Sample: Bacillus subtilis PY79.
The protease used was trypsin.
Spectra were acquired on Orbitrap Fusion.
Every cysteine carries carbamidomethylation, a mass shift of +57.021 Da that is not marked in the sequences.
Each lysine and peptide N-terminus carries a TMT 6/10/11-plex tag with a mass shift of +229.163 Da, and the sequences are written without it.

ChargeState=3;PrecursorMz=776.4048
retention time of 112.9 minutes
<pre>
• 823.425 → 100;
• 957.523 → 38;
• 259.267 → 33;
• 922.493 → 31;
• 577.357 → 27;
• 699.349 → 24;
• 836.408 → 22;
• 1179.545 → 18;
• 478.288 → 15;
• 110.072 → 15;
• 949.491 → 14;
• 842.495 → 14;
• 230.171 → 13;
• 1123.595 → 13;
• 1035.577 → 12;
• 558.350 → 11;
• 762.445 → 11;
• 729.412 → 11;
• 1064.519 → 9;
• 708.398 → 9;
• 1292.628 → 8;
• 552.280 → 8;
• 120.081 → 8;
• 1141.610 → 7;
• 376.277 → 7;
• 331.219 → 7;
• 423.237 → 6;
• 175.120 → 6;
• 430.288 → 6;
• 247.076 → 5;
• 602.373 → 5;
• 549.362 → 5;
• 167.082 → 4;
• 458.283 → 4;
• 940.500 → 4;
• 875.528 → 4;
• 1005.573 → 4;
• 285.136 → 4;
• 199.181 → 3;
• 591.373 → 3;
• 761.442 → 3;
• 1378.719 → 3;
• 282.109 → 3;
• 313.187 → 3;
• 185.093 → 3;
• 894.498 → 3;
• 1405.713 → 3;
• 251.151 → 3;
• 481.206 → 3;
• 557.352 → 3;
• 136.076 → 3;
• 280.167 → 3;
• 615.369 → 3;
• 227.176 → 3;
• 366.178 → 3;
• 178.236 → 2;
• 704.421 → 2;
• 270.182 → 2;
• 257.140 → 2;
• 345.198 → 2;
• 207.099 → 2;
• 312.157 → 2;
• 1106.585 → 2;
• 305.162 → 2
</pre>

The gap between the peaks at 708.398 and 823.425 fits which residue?
The distance between the peaks is 115.027, which fits the residue mass of aspartate (D), 115.027.

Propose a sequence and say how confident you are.
TFVMDVLIDDLHFETFR
Assignment confidence: 99%

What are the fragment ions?
110.072 = H immonium | 120.081 = F immonium | 175.120 = y1+ | 199.181 = int(LI-CO) | 227.176 = int(LI) | 230.171 = tag ion | 247.076 = int(MD) | 251.151 = int(LH) | 257.140 = int(HF-CO) | 285.136 = int(HF) | 305.162 = y2-NH3+ | 331.219 = b1+ | 366.178 = int(DLH) | 423.237 = y3+ | 478.288 = b2+ | 481.206 = int(DDLH) | 549.362 = a3+ | 552.280 = y4+ | 577.357 = b3+ | 699.349 = y5+ | 708.398 = b4+ | 823.425 = b5+ | 836.408 = y6+ | 894.498 = a6+ | 922.493 = b6+ | 949.491 = y7+ | 1035.577 = b7+ | 1064.519 = y8+ | 1179.545 = y9+ | 1292.628 = y10+ | 1378.719 = b10+ | 1405.713 = y11+

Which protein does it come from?
NAD kinase 2 (nadK2, O34934), residues 135 to 151.